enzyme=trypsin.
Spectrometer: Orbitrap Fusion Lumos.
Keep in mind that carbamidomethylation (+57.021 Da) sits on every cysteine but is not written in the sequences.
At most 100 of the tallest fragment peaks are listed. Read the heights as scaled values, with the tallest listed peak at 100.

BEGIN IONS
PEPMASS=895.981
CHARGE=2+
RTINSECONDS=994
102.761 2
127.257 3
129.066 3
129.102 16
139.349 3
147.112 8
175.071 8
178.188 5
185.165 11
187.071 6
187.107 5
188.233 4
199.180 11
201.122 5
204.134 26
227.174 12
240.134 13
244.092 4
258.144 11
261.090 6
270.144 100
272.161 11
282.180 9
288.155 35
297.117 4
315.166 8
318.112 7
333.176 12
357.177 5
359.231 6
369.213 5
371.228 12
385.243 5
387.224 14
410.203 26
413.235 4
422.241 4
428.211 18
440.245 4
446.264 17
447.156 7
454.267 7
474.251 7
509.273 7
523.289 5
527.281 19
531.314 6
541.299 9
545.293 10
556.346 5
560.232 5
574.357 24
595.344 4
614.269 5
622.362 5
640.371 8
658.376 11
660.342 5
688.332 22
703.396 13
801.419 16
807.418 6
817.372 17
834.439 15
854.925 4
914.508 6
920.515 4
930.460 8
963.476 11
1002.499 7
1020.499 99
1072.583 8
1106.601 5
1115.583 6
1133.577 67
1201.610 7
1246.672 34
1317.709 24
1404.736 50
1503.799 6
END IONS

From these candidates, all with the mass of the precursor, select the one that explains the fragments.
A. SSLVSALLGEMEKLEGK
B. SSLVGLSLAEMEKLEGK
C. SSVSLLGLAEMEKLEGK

SSLVSALLGEMEKLEGK (A). Ion types: b and y; matched: 20 for A, 13 for B and 11 for C.

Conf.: 99%
Matched peaks: 129.102 y1-H2O, 147.112 y1, 175.071 b2, 187.071 int(GE), 187.107 y2-NH3, 199.180 int(LL-CO), 201.122 int(SL), 204.134 y2, 227.174 int(LL), 240.134 int(EK-H2O), 258.144 int(EK), 261.090 int(EM), 270.144 b3-H2O, 272.161 int(SAL), 288.155 b3, 315.166 y3-H2O, 318.112 int(GEM), 333.176 y3, 369.213 b4-H2O, 371.228 int(EKL), 385.243 int(SALL), 387.224 b4, 413.235 int(LLGE), 446.264 y4, 447.156 int(GEME), 474.251 b5, 527.281 b6-H2O, 545.293 b6, 556.346 y5-H2O, 574.357 y5, 640.371 b7-H2O, 658.376 b7, 703.396 y6, 834.439 y7, 963.476 y8, 1002.499 y9-H2O, 1020.499 y9, 1115.583 y10-H2O, 1133.577 y10, 1246.672 y11, 1317.709 y12, 1404.736 y13, 1503.799 y14